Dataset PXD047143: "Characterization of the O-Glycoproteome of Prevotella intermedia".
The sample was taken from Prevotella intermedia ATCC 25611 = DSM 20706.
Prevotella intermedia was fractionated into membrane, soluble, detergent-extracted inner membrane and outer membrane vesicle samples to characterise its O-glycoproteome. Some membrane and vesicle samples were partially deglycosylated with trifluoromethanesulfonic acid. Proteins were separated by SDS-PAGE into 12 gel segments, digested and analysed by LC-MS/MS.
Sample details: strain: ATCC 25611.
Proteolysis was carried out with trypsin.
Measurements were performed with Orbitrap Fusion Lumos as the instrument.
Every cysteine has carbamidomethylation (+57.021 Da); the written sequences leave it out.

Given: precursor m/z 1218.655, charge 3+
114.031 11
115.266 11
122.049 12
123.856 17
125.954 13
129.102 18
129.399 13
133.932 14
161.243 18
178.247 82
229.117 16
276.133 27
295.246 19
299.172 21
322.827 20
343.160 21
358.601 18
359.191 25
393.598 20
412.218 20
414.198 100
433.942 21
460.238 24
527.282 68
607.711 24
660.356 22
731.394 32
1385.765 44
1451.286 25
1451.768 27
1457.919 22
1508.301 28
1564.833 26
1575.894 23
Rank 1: DINALLNPEVKQAEFVISSTVGEQVIKATVTPDK - 90%
Modifications: none | Calculated monoisotopic mass: 3652.9564 Da | Matched intensity: 43% | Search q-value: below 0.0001 | Precursor neutral mass: 3652.943 Da
Peak identities:
y1-H2O 129.102
b2 229.117
int(INA) 299.172
b3 343.160
y3 359.191
b4 414.198
y4 460.238
b5 527.282
y6 660.356
y7 731.394
y13 1385.765